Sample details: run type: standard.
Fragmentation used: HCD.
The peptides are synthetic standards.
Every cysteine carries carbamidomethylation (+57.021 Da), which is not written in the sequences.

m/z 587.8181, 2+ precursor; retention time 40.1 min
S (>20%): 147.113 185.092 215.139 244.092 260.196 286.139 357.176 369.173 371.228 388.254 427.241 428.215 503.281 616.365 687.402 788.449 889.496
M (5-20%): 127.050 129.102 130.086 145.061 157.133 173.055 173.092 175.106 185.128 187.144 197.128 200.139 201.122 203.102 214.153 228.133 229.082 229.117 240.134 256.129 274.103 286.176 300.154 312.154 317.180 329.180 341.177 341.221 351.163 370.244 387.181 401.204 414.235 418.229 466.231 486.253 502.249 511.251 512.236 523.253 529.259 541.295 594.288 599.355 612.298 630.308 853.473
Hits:
1. GDLTTAIDQIK: 99%
Chemical formula: C50H87N13O19; Calculated mass: 1173.6241 Da; Error: -2.1 ppm; Share of listed intensity explained: 74%; Bonds covered: 9 of 10; Measured neutral mass: 1173.622 Da; Order not fixed by the main ion series: G1-D2
Ion assignments: 788.449 y7 | 687.402 y6 | 503.281 y4 | 889.496 y8 | 616.365 y5 | 244.092 internal DQ | 357.176 internal IDQ | 371.228 y3-NH3 | 286.139 b3 | 147.113 y1 | 369.173 b4-H2O | 388.254 y3 | 428.215 internal AIDQ | 260.196 y2 | 215.139 internal LT | 185.092 internal TT-H2O | 130.086 y1-NH3 | 173.055 b2 | 129.102 y1-H2O | 370.244 y3-H2O | 187.144 internal LT-CO | 173.092 internal TA | 197.128 internal LT-H2O | 185.128 internal AI | 201.122 internal DL-CO | 401.204 internal TAID | 229.117 internal DL | 157.133 internal AI-CO | 286.176 internal TAI | 203.102 internal TT | 300.154 internal AID | 145.061 a2 | 486.253 y4-NH3 | 175.106 internal TT-CO